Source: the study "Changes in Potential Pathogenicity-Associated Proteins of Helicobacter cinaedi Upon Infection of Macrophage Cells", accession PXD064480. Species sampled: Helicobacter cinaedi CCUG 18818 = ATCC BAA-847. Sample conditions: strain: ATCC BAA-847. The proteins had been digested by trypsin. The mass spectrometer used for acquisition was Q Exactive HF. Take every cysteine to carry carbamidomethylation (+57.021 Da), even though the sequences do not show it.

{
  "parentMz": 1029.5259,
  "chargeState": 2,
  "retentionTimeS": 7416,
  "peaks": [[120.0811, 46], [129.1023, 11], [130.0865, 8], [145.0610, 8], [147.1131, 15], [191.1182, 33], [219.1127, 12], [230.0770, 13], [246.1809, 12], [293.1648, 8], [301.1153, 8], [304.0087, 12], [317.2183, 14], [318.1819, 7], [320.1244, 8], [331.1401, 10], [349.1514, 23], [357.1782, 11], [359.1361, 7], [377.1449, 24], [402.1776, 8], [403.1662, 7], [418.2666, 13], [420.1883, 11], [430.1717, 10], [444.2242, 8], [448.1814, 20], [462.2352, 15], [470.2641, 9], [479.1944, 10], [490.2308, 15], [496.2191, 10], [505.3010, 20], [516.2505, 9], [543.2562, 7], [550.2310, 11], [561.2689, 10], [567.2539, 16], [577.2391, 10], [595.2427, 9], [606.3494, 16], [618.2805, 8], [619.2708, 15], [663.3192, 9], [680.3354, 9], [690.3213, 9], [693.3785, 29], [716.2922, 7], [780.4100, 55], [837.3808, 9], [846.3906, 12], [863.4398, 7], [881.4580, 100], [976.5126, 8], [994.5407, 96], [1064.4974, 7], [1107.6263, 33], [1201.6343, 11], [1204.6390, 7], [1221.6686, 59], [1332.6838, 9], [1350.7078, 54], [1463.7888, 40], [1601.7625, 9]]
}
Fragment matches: 147.1131 = y1+; 246.1809 = y2+; 317.2183 = y3+; 418.2666 = y4+; 505.3010 = y5+; 606.3494 = y6+; 693.3785 = y7+; 780.4100 = y8+; 881.4580 = y9+; 994.5407 = y10+; 1107.6263 = y11+; 1221.6686 = y12+; 1350.7078 = y13+; 1463.7888 = y14+; 219.1127 = b2+; 448.1814 = b5+; 837.3808 = b8+; 1064.4974 = b10+; 129.1023 = y1-H2O+; 130.0865 = y1-NH3+; 863.4398 = y9-H2O+; 1204.6390 = y12-NH3+; 430.1717 = b5-H2O+; 577.2391 = b6-H2O+; 690.3213 = b7-H2O+; 191.1182 = a2+; 420.1883 = a5+; 230.0770 = int(N[+0.9840]GG); 318.1819 = int(GFL); 320.1244 = int(FN[+0.9840]G); 357.1782 = int(LEN); 377.1449 = int(FN[+0.9840]GG); 470.2641 = int(LENL); 120.0811 = imm(F)
Possible identities: {"AFN[+0.9840]GGFLENLLTSSTSTAVK": "confident, 98%"}
Mods: deamidation on N3 | Elemental formula: C91H144N22O32 | Precursor error: +2.7 ppm | Matched intensity: 73% | Backbone bonds with an ion: 16 of 19 | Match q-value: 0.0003 | Protein match: Na+/Pi-cotransporter (HCBAA847_0495, A0AAI8MHT9) | Location: 47-66 | Taxon: Helicobacter cinaedi | Order taken from the database: A1-F2, N3-G5